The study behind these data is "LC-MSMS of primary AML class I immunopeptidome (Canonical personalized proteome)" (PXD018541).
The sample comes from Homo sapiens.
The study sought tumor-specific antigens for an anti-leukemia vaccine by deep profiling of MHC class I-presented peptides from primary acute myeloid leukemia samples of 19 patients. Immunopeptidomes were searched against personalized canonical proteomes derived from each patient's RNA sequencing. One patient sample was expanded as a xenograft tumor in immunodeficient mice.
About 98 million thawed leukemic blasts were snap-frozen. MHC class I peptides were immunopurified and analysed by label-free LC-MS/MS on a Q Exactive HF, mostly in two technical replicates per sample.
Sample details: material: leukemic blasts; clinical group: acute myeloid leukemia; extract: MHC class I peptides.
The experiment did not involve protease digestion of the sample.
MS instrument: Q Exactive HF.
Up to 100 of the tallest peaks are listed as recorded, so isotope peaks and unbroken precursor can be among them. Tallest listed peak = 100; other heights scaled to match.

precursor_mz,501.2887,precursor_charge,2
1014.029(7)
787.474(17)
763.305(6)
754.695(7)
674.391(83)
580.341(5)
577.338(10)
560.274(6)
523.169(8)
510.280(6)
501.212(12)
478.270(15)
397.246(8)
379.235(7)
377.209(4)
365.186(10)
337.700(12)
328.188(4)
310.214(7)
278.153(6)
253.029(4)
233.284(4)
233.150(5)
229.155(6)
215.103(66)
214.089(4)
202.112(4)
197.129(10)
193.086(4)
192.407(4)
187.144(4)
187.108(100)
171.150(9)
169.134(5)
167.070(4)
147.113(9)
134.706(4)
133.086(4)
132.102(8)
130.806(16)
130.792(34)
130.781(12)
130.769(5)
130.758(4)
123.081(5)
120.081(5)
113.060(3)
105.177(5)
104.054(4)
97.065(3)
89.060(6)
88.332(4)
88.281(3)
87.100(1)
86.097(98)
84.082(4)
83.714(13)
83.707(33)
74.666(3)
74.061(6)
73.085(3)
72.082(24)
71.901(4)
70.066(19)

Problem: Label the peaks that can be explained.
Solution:
m/z 70.066: imm P
m/z 72.082: imm V
m/z 73.085: imm V isotope
m/z 84.082: imm K-NH3
m/z 86.097: imm L/I
m/z 87.100: imm L/I isotope
m/z 104.054: imm M
m/z 147.113: y1
m/z 169.134: PV-CO internal
m/z 187.108: a2
m/z 197.129: PV internal
m/z 215.103: b2
m/z 278.153: y2
m/z 310.214: VLP internal
m/z 328.188: b3
m/z 337.700: y6++
m/z 365.186: y3
m/z 397.246: PVLS internal
m/z 478.270: y4
m/z 577.338: y5
m/z 674.391: y6
m/z 787.474: y7

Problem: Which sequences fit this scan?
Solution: DVLPVLSMK
Confidence in the match: 99%

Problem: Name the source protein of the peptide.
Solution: Protein AAR2 homolog (AAR2, Q9Y312), residues 160 to 168.

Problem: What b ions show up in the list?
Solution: b2 and b3.